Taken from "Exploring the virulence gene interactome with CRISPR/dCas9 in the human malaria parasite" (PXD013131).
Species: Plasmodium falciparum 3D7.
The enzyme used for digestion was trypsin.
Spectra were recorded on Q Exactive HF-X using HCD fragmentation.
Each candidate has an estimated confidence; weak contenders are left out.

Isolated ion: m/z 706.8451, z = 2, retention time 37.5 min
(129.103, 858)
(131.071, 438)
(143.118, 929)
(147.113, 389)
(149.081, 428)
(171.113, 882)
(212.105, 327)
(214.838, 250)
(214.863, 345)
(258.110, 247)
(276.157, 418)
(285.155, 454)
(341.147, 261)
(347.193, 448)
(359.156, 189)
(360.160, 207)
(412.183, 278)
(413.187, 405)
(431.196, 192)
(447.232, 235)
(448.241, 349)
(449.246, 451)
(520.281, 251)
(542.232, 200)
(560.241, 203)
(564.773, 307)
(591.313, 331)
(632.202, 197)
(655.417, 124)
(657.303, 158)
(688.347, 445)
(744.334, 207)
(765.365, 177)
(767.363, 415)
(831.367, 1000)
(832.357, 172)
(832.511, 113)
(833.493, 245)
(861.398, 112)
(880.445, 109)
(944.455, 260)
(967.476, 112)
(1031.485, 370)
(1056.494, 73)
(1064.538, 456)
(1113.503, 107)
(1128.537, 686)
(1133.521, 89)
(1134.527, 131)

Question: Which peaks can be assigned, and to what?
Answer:
a2 143.118
b2 171.113
b3 285.155
y10(2+) 564.773
y5 657.303
y6 744.334
y7 831.367
y8 944.455
y9 1031.485
y10-64 1064.538
y10 1128.537

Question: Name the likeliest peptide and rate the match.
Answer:
* AVNPSISSTM(ox)YRA (99%)